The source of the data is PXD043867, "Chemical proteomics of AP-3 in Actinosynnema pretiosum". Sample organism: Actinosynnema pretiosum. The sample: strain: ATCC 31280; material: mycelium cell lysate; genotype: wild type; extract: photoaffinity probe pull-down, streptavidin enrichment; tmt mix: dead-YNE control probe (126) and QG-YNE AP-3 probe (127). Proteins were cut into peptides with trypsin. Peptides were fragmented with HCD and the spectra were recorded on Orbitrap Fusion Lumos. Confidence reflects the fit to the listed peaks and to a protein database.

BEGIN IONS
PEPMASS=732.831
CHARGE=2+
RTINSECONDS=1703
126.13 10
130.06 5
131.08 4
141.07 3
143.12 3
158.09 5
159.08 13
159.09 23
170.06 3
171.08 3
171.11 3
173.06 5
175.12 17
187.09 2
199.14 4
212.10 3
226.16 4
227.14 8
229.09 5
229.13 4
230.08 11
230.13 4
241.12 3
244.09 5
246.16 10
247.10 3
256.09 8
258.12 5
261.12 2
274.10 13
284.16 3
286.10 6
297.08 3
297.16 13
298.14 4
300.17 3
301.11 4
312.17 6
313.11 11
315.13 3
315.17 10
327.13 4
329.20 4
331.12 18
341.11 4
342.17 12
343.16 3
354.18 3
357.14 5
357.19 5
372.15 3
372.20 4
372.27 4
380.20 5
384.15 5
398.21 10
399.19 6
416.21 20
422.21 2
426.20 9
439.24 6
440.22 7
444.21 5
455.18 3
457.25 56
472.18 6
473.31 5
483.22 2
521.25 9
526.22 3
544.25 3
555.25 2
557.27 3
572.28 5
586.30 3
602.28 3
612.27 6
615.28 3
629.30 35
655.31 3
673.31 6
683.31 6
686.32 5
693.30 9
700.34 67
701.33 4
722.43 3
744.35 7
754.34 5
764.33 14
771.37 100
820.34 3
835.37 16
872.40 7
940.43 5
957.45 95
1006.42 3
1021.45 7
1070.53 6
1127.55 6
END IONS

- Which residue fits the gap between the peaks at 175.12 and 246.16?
  Subtraction gives 71.04, which matches the residue mass of alanine (A) (71.04).

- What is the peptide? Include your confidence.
  TGDGLWAAGDQM[Oxidation]AR
Probability: 99%

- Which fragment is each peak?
  131.08 a2 | 141.07 b2-H2O | 158.09 y1-NH3 | 159.08 b2 | 159.09 imm(W) | 175.12 y1 | 229.13 y2-NH3 | 230.08 internal-GDG | 244.09 internal-AGD | 246.16 y2 | 256.09 b3-H2O | 274.10 b3 | 301.11 internal-GDQ | 313.11 b4-H2O | 315.13 internal-AAGD | 331.12 b4 | 343.16 internal-GDGL | 357.19 internal-GLW | 416.21 a5 | 426.20 b5-H2O | 444.21 b5 | 457.25 y4-CH4SO | 521.25 y4 | 572.28 y5-CH4SO | 612.27 b6-H2O | 629.30 y6-CH4SO | 683.31 b7-H2O | 693.30 y6 | 700.34 y7-CH4SO | 701.33 b7 | 754.34 b8-H2O | 764.33 y7 | 771.37 y8-CH4SO | 835.37 y8 | 957.45 y9-CH4SO | 1021.45 y9 | 1070.53 y10-CH4SO | 1127.55 y11-CH4SO

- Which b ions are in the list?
  b2, b3, b4, b5 and b7.

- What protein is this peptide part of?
  Pyruvate dehydrogenase E1 component (aceE, A0AA45LD23), residues 631 to 644.

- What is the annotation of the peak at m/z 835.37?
  Identity of m/z 835.37: y8 - the last 8 residues (AAGDQMAR), charge 1+.

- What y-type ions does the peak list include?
  y1, y2, y4, y6, y7, y8 and y9.